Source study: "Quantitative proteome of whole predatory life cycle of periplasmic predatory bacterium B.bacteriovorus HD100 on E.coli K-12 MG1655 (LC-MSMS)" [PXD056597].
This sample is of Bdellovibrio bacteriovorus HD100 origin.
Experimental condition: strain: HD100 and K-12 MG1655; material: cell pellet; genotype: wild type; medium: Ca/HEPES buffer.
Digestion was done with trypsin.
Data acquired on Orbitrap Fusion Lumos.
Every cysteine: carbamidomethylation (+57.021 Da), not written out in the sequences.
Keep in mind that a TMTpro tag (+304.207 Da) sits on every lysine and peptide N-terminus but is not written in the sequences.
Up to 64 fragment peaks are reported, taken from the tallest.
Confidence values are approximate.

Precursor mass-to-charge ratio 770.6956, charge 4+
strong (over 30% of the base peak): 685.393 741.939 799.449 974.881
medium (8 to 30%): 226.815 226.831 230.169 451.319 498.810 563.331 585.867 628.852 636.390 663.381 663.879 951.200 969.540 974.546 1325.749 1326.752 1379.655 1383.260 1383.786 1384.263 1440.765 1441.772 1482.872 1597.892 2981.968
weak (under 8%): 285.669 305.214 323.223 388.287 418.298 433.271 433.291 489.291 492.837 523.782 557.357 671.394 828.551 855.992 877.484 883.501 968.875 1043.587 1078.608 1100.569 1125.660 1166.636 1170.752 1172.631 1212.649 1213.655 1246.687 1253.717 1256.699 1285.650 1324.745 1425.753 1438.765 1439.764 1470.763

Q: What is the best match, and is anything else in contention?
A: QKMEMLIDPNTGETKK (prob. 0.99)

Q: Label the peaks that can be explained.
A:
mz,ion
741.939,b(7)^2
799.449,b(8)^2
685.393,b(6)^2
628.852,b(5)^2
563.331,b(4)^2
451.319,y(1)
1597.892,b(8)
969.540,y(12)-NH3^2
1482.872,b(7)
636.390,y(6)^2
585.867,y(5)^2
498.810,b(3)^2
305.214,tag ion
433.271,b(1)
433.291,b(2)^2
492.837,y(3)^2
557.357,y(4)^2
1125.660,b(4)
1256.699,b(5)
855.992,y(10)^2

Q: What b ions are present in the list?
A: b1, b2, b3, b4, b5, b6, b7 and b8.

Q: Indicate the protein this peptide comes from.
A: DUF3108 domain-containing protein (Bd0042, Q6MRN3), residues 91 to 106.

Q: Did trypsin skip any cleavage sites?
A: The enzyme failed to cut after K2 and K15, giving a count of 2.